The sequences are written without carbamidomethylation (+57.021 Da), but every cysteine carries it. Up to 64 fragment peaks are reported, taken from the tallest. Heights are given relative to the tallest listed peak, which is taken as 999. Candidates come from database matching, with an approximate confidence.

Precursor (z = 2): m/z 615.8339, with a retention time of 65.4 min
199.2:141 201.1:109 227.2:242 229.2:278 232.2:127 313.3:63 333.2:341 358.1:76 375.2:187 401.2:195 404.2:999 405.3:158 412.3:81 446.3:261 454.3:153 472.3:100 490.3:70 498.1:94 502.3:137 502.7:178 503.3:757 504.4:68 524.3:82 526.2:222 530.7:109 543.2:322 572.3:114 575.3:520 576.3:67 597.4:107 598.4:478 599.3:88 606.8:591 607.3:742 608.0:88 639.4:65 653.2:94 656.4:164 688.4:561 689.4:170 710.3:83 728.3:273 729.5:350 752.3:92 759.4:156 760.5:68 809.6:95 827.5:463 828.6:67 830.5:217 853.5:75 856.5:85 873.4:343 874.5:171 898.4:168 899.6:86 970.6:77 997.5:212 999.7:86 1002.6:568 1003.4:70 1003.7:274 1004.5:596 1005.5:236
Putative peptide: VEGDTLLVATGR - confident, 99%
Elemental formula: C52H91N15O19; Bonds covered: 7 of 11; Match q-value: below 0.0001; Species: Prymnesium parvum; Observed mass: 1229.653 Da; Order taken from the database: V1-E2, G3-D4, G11-R12
Fragment annotation:
y2: 232.2
y3: 333.2
y4: 404.2
y5: 503.3
y7: 729.5
y8: 830.5
y10: 1002.6
b2: 229.2
b4: 401.2
b5: 502.3
b7: 728.3
b8: 827.5
b9: 898.4
b10: 999.7
b6-H2O: 597.4
b7-H2O: 710.3
b8-H2O: 809.6
a2: 201.1
p-H2O²⁺: 606.8
y4 isotope: 405.3
y5 isotope: 504.4
b8 isotope: 828.6
b9 isotope: 899.6

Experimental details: Biological source: Prymnesium parvum. Recorded for this sample: strain: 12B1; material: lyophilized cell pellet; extract: tryptic peptides (urea/SDS lysate). The protease used was trypsin. Fragmentation was carried out by CID, with Orbitrap Fusion as the instrument. Fragment tolerance: 0.5 m/z.